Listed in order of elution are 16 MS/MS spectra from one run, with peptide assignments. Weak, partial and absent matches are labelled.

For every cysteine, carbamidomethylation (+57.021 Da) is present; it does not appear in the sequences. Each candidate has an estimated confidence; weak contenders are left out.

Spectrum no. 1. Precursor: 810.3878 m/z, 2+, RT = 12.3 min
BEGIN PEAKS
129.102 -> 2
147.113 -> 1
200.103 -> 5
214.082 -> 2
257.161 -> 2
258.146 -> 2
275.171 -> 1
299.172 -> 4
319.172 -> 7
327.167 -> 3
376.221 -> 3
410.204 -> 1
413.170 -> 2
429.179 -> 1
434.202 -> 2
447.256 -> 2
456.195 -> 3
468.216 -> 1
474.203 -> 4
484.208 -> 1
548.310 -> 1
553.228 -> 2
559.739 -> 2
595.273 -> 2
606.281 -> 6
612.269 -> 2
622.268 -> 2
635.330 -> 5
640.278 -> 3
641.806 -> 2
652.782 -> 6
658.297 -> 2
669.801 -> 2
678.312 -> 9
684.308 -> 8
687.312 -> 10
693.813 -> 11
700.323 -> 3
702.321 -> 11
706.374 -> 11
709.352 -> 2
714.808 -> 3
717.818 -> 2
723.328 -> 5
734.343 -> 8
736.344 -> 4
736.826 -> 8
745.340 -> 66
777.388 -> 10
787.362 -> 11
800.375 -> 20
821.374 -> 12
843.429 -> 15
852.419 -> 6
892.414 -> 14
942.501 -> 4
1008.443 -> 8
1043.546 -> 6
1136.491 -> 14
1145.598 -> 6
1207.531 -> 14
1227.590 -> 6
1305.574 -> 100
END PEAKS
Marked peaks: -
ID: no peptide assigned

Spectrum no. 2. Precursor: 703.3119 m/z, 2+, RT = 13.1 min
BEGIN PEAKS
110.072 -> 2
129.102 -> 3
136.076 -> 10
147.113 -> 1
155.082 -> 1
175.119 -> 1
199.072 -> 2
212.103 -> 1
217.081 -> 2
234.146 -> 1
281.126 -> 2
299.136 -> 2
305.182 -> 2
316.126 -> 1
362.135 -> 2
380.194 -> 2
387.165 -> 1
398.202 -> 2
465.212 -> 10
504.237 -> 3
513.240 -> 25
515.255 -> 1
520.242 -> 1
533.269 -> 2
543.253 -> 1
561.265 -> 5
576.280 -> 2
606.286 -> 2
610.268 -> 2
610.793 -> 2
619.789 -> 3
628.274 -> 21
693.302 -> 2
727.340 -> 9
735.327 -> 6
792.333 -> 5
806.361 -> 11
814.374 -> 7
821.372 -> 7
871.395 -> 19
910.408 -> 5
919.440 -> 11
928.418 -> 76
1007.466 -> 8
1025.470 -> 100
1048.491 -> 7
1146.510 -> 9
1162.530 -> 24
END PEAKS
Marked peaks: -
ID: no confident match

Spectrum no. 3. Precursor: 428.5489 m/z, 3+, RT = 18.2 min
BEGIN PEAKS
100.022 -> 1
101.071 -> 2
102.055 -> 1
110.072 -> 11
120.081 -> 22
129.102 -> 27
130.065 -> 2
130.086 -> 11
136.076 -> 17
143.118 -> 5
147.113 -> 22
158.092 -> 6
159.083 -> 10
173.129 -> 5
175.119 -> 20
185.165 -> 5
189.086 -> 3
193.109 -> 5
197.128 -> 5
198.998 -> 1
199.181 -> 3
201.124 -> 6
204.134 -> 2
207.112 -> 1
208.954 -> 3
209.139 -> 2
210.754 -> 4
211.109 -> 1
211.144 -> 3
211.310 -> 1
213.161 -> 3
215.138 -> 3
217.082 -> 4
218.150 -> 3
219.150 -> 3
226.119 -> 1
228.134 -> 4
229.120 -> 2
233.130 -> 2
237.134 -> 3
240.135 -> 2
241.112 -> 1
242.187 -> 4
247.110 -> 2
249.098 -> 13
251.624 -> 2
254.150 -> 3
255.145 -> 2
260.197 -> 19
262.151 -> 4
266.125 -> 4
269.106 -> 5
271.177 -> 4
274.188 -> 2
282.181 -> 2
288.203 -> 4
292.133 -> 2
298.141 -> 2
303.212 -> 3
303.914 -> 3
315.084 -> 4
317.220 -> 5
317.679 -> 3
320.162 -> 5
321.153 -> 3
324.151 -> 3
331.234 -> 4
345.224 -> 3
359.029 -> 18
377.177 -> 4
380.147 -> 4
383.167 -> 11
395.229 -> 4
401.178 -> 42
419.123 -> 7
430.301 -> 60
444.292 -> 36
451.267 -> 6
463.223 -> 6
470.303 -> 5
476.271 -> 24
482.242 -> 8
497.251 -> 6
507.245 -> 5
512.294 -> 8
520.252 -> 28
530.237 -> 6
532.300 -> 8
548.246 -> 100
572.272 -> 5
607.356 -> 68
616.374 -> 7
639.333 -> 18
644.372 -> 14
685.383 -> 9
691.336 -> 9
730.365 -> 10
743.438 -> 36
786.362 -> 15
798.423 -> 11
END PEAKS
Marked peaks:
- 102.06: a1
- 120.08: imm. F
- 129.10: y1-H2O
- 130.09: y1-NH3
- 136.08: imm. Y
- 147.11: y1
- 242.19: y2-H2O
- 260.20: y2
- 380.15: YSE internal
- 383.17: b3-H2O
- 401.18: b3
- 476.27: y4
- 520.25: a4
- 530.24: b4-H2O
- 548.25: b4
- 639.33: y5
ID: ERDFPYSEIK
Estimated confidence: 90%
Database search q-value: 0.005

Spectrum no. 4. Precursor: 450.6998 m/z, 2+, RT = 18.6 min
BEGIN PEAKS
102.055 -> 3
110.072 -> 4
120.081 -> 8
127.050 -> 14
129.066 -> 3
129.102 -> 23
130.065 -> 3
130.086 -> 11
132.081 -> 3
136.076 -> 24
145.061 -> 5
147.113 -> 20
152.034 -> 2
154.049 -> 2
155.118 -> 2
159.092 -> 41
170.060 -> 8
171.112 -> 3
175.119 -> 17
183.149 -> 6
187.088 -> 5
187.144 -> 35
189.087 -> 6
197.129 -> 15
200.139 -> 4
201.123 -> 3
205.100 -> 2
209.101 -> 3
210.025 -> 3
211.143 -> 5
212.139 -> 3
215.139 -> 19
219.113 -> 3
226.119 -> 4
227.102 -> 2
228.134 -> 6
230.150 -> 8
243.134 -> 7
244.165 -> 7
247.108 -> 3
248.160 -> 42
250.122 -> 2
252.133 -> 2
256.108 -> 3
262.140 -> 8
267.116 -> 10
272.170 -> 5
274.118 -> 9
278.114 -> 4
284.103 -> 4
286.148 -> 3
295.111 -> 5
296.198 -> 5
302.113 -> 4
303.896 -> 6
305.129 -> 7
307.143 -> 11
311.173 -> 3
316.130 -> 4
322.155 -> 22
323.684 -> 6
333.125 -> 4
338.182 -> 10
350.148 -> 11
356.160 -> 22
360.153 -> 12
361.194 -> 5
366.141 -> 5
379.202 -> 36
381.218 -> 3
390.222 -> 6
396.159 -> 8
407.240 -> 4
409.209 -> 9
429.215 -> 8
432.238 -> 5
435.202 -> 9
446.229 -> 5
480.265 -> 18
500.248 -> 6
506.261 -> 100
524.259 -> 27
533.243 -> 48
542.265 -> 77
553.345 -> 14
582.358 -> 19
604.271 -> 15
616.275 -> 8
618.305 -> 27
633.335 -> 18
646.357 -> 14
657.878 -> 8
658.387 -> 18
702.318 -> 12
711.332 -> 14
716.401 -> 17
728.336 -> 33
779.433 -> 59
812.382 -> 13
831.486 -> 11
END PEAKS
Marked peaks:
- 129.10: y1-H2O
- 130.09: y1-NH3
- 136.08: imm. Y
- 145.06: a2
- 147.11: y1
- 159.09: imm. W
- 230.15: y2-H2O
- 248.16: y2
- 356.16: y5-NH3++
- 361.19: y3-H2O
- 379.20: y3
- 396.16: YMT internal
- 524.26: y4-H2O
- 542.27: y4
ID: GDWYMTK
Estimated confidence: 90%
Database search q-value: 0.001

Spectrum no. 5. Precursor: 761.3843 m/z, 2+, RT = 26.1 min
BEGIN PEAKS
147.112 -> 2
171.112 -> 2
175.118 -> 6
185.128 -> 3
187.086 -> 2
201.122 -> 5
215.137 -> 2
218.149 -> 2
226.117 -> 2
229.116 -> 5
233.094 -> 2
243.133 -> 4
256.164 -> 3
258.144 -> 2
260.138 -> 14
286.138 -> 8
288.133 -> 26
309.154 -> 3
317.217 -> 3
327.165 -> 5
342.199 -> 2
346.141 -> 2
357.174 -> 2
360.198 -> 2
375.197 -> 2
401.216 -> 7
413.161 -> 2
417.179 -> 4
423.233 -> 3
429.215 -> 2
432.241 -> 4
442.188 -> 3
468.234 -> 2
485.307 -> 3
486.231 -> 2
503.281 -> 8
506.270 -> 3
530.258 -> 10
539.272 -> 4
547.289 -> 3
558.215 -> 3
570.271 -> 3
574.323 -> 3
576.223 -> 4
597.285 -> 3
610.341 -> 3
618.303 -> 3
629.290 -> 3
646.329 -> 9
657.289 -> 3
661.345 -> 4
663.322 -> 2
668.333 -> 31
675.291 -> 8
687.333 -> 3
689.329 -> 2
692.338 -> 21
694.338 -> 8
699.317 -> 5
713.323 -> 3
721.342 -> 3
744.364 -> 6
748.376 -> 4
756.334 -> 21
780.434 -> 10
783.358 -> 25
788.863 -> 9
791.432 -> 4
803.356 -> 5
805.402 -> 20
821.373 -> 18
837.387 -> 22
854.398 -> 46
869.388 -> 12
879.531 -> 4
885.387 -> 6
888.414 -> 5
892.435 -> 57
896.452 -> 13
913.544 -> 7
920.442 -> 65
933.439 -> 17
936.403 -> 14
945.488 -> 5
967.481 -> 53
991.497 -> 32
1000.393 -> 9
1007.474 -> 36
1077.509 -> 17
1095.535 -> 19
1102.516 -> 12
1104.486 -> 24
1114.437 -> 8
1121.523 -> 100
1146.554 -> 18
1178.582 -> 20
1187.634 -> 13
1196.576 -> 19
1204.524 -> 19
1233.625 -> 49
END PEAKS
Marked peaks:
- 175.12: y1
- 201.12: a2
- 229.12: b2
- 309.15: PTQ-H2O internal
- 327.17: PTQ internal
- 357.17: LADG internal
- 442.19: DPTQ internal
- 539.27: y10-H2O++
- 668.33: y6
- 783.36: y7
- 837.39: b8-NH3
- 854.40: y8
- 967.48: y9
- 1077.51: y10-H2O
- 1095.54: y10
- 1178.58: y11-H2O
- 1196.58: y11
ID: IDPTQLADGTTAYR
Estimated confidence: 95%
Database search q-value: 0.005
Likely also present: GDIINSPEFTAEAR (2+), giving b3 286.14, y3 375.20, y8 920.44, y9 1007.47, y10 1121.52

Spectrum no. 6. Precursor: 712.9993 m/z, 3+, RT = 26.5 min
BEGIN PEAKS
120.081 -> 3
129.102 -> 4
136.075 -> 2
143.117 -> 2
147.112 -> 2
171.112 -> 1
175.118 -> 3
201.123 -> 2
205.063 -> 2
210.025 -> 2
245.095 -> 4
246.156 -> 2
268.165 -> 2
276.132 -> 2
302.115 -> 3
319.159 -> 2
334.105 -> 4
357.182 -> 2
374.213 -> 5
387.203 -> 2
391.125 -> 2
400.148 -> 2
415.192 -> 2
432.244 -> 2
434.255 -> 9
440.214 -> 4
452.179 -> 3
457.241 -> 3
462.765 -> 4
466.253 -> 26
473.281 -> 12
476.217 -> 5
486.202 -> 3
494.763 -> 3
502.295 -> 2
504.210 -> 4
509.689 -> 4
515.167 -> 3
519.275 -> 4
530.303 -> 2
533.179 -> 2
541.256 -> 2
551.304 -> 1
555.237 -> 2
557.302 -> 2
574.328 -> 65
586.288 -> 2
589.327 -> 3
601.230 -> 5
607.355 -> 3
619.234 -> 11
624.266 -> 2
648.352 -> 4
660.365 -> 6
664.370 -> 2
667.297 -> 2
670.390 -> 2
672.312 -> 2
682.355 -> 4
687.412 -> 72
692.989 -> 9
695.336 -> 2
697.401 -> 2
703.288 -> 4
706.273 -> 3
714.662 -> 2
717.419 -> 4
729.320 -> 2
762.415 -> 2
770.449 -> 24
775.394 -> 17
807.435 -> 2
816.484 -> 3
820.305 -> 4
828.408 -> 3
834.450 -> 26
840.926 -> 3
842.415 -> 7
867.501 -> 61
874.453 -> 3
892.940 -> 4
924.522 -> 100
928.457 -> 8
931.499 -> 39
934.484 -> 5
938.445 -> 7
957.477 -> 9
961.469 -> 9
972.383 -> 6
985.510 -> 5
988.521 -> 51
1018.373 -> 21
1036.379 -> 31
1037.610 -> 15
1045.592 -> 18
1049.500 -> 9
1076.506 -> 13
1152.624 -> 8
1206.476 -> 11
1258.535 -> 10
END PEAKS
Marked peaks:
- 143.12: GL-CO internal
- 171.11: GL internal
- 175.12: y1
- 201.12: TV internal
- 205.06: b2
- 245.10: PM(ox) internal
- 246.16: y2
- 268.17: IGP internal
- 302.12: GPM(ox) internal
- 334.11: b3
- 374.21: y3
- 391.13: b4
- 434.26: y8-CH4SO++
- 440.21: b5-CH4SO
- 462.77: y9-CH4SO++
- 466.25: y8++
- 473.28: y4
- 476.22: a5
- 486.20: b5-H2O
- 494.76: y9++
- 504.21: b5
- 551.30: y10++
- 555.24: b6-CH4SO
- 557.30: y5-NH3
- 574.33: y5
- 601.23: b6-H2O
- 619.23: b6
- 670.39: y6-NH3
- 687.41: y6
- 706.27: b7
- 770.45: y7-CH4SO
- 820.31: b8
- 834.45: y7
- 867.50: y8-CH4SO
- 924.52: y9-CH4SO
- 931.50: y8
- 972.38: b10-CH4SO
- 988.52: y9
- 1018.37: b10-H2O
- 1036.38: b10
- 1037.61: y10-CH4SO
ID: M(ox)GEGLDSNTDIGPM(ox)ITVQAR
Estimated confidence: 99%
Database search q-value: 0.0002

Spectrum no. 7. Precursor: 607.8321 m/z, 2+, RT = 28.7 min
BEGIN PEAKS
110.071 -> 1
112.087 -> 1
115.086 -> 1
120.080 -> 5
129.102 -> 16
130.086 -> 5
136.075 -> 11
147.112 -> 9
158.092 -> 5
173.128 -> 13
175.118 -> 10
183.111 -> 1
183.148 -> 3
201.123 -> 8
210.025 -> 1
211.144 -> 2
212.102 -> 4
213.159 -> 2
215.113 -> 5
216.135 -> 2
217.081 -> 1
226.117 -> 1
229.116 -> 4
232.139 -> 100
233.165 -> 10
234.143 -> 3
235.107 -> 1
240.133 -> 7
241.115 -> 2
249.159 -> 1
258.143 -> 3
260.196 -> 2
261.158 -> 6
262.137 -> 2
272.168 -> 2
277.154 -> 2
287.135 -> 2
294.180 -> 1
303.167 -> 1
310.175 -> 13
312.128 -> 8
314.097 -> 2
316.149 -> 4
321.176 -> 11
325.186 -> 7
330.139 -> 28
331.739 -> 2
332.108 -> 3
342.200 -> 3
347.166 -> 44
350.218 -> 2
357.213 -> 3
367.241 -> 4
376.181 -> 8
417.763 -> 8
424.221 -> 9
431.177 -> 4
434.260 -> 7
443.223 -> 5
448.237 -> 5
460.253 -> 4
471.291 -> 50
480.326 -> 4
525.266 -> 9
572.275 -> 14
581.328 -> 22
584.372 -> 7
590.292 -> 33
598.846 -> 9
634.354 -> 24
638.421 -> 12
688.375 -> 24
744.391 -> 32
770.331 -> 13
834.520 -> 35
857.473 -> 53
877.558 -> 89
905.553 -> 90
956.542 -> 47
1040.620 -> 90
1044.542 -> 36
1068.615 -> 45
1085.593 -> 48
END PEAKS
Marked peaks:
- 129.10: y1-H2O
- 130.09: y1-NH3
- 147.11: y1
- 173.13: a2
- 183.11: b2-H2O
- 201.12: b2
- 260.20: y2
- 316.15: b3
- 357.21: y3-NH3
- 471.29: y4
- 584.37: y5
ID: SLDSEVIPNIK
Estimated confidence: 55%

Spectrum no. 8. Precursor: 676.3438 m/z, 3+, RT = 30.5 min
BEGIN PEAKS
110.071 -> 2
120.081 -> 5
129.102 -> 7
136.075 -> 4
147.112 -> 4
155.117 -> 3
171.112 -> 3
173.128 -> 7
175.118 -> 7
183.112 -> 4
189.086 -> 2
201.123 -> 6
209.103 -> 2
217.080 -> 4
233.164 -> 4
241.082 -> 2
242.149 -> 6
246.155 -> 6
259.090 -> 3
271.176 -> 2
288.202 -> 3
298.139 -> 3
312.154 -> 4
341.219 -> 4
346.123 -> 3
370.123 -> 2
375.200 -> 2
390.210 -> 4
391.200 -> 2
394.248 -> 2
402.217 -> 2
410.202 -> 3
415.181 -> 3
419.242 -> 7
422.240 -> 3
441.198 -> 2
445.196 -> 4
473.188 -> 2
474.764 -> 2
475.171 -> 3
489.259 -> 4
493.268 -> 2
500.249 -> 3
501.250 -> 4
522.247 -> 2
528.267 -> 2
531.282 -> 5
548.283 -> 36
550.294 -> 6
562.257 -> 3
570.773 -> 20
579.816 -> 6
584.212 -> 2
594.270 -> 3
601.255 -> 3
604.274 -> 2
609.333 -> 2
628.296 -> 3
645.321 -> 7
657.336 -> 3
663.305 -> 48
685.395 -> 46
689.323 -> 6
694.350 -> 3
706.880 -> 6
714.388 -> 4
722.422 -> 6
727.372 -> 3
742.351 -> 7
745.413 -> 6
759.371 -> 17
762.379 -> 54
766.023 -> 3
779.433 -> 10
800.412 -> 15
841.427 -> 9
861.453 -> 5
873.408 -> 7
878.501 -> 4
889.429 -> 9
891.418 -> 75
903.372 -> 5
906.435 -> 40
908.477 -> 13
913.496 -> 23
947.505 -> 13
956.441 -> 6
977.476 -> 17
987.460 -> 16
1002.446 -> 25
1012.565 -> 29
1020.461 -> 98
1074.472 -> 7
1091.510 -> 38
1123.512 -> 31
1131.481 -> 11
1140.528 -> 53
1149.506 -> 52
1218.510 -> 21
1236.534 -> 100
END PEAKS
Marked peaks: -
ID: no reliable match

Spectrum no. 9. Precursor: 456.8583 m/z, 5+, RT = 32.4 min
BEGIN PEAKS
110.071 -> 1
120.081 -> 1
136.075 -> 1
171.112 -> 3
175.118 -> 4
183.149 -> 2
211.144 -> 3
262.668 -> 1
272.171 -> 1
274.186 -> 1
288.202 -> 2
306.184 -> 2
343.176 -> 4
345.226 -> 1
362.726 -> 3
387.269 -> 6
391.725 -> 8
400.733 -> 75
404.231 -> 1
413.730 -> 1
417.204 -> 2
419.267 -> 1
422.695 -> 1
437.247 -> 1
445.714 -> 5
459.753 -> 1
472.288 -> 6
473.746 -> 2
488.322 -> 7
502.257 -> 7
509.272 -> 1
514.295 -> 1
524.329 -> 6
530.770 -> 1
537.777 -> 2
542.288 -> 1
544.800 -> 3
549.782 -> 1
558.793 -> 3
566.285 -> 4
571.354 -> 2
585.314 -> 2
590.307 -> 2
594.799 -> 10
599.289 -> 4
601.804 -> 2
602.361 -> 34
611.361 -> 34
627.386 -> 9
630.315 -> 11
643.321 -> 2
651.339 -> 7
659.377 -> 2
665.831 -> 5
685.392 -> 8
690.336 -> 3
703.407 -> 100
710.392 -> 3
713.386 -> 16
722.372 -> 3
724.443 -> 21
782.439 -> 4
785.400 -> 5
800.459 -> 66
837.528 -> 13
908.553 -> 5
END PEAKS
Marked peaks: -
ID: unidentified

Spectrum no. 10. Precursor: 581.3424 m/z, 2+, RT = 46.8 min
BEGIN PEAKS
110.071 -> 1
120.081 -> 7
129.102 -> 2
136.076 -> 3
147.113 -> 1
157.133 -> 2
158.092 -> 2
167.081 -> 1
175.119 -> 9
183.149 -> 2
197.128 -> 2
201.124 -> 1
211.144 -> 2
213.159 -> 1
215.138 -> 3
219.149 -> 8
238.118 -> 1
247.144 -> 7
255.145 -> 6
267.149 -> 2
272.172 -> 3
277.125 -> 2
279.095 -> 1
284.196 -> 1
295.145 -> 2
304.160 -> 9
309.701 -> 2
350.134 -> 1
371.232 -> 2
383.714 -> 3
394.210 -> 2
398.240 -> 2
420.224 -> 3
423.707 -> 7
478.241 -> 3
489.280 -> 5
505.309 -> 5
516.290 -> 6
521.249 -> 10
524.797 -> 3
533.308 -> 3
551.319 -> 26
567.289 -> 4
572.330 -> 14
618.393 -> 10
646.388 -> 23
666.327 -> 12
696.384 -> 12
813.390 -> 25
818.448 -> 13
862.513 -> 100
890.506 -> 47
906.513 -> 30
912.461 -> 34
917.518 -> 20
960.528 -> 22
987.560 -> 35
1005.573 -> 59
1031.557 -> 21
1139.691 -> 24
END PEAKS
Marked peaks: -
ID: unidentified

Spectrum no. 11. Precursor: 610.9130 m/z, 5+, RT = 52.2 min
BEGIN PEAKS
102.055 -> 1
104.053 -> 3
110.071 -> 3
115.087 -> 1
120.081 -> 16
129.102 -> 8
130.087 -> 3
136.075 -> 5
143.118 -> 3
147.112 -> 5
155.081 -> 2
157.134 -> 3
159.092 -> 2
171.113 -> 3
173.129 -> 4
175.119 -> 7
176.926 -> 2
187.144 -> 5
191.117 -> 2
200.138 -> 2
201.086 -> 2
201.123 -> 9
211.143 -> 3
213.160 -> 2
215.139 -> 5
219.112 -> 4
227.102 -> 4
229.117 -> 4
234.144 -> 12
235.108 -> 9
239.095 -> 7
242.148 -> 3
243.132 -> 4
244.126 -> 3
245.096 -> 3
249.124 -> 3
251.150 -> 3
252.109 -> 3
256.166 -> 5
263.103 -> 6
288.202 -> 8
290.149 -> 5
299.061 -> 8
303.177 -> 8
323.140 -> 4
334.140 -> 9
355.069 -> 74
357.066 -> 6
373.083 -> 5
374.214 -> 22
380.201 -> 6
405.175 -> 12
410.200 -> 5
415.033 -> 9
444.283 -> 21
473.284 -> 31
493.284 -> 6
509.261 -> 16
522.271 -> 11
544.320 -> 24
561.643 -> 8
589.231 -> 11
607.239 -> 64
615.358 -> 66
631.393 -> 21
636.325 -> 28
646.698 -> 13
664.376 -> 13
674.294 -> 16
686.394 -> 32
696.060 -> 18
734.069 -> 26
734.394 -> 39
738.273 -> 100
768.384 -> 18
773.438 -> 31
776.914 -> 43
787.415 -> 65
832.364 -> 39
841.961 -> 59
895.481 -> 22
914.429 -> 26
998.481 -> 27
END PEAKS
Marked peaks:
- 102.06: imm. E
- 104.05: imm. M
- 110.07: imm. H
- 120.08: imm. F
- 129.10: y1-H2O
- 130.09: y1-NH3
- 147.11: y1
- 227.10: b2-NH3
- 234.14: y2
- 244.13: b2
- 256.17: AAL internal
- 290.15: FAA internal
- 334.14: DFA internal
- 405.18: DFAA internal
- 444.28: y4
- 493.28: HNIK internal
- 561.64: y14+++
- 589.23: b5-H2O
- 607.24: b5
- 646.70: y17+++
- 734.07: y19+++
- 738.27: b6
- 773.44: y13++
- 841.96: y14++
ID: KDM(ox)TDMLDFAALHNIKPM(ox)IELFPLSK
Estimated confidence: 90%
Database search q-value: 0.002

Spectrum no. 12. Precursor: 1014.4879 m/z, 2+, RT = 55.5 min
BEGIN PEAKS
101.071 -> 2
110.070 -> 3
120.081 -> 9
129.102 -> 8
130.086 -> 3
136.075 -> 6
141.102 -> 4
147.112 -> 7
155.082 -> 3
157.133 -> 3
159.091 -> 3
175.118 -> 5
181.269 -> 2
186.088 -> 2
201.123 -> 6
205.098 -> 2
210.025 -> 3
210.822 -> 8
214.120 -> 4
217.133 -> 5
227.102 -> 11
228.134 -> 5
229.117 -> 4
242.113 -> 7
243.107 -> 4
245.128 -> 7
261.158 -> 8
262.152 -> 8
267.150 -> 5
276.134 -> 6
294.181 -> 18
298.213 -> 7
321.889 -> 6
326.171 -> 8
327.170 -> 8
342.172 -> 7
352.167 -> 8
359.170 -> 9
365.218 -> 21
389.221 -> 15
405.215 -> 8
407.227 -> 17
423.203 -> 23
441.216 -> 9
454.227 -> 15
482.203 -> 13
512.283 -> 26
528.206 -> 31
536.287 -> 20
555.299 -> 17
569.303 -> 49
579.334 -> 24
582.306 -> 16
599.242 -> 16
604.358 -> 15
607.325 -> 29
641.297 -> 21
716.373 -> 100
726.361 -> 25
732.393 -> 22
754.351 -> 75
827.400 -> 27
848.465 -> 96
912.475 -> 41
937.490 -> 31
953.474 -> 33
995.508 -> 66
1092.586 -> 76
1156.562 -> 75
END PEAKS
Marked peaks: -
ID: unidentified

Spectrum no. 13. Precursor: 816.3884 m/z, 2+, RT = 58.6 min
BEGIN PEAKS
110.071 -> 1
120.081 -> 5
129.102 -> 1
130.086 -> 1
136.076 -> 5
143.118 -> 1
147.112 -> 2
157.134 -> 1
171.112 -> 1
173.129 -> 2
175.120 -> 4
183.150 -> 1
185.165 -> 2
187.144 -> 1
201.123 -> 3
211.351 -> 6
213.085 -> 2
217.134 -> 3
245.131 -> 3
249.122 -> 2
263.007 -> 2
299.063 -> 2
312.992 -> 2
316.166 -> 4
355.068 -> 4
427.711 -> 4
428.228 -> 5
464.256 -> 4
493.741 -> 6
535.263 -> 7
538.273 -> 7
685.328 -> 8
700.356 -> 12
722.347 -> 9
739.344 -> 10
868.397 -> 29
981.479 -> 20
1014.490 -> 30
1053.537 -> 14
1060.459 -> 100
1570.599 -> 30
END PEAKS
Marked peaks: -
ID: unassigned

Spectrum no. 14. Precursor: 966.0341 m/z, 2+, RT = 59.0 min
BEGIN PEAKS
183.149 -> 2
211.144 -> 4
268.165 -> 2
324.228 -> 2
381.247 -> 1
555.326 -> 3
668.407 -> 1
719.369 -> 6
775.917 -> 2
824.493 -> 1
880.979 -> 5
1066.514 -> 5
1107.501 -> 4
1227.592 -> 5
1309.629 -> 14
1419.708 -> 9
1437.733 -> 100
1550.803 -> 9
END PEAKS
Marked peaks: -
ID: unassigned

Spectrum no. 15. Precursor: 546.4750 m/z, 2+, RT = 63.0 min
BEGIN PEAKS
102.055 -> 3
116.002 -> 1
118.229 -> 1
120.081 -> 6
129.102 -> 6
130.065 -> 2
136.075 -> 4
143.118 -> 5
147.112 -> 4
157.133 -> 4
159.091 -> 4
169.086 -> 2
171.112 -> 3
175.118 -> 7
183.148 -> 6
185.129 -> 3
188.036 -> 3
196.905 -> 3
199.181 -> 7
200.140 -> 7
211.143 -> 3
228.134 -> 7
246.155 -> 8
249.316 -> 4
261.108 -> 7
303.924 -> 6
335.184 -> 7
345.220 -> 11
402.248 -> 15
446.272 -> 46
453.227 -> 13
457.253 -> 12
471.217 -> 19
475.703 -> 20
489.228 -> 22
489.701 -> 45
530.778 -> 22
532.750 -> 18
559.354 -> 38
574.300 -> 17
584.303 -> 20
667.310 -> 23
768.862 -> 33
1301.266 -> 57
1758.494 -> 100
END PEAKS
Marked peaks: -
ID: unknown

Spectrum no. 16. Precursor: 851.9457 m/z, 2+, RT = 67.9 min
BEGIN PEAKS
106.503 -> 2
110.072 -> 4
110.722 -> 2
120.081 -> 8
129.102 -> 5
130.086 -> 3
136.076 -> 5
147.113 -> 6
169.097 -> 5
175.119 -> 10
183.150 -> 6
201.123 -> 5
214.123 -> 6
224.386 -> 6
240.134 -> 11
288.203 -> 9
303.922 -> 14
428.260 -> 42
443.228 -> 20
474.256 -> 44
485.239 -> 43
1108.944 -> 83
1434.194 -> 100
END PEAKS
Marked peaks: -
ID: unassigned

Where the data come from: The sample under study is from Polytomella sp. SAG 198.80. Recorded for this sample: strain: SAG 198.80; material: cells; medium: HBP medium with butyrate (1 gC/L); time: exponential growth phase. The digestion used trypsin. MS instrument: Q Exactive HF.